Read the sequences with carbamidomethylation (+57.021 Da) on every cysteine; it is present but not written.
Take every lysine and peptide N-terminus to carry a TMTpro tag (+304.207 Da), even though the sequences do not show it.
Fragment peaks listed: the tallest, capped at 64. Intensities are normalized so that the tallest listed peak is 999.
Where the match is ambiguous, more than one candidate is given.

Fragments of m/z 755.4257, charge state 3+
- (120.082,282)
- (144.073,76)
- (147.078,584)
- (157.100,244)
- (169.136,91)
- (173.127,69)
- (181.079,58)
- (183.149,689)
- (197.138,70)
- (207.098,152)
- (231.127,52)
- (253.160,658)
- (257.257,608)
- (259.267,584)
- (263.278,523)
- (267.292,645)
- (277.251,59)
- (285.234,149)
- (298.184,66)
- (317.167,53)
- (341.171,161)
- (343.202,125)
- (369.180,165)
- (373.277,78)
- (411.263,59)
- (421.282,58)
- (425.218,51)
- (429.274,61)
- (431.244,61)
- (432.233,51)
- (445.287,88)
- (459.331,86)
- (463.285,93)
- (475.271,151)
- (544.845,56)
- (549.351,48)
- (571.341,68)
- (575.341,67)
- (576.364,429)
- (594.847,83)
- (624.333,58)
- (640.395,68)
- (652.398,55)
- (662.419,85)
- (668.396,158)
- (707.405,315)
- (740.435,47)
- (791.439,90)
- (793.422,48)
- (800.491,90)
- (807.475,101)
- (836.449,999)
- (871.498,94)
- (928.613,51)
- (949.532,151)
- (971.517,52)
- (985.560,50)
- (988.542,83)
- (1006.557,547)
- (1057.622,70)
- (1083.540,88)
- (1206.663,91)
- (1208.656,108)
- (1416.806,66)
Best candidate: GTLMELGISPIVTSGLIMQ [99%]
Mods: only the fixed ones
Chemical formula: C94[13C]7H175N21[15N]2O30S2
Calculated mass: 2263.2492 Da
Precursor error: +2.7 ppm
Explained intensity: 30%
Bond coverage: 9 of 18
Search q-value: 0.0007
Precursor neutral mass: 2263.255 Da
Residues the ladder does not order: G1-T2, I8-S9, P10-I11, V12-M18
Matched peaks:
836.449 b5
147.078 y1
1006.557 b7
576.364 b3
707.405 b4
949.532 b6
463.285 b2
1206.663 b9
988.542 b7-H2O
1416.806 b11

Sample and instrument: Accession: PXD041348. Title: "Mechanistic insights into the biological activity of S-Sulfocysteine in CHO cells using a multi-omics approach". The sample analysed here came from Cricetulus griseus. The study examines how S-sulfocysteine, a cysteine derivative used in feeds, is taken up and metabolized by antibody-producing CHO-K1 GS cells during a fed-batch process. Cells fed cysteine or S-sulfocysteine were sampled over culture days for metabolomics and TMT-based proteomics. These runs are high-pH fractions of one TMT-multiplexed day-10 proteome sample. Sample conditions: run type: fraction series; strain: CHO-K1 GS; material: cells; extract: tryptic peptides, high pH reversed-phase fraction; fraction: fraction 4. The peptides come from proteins digested with trypsin. MS used: timsTOF Pro.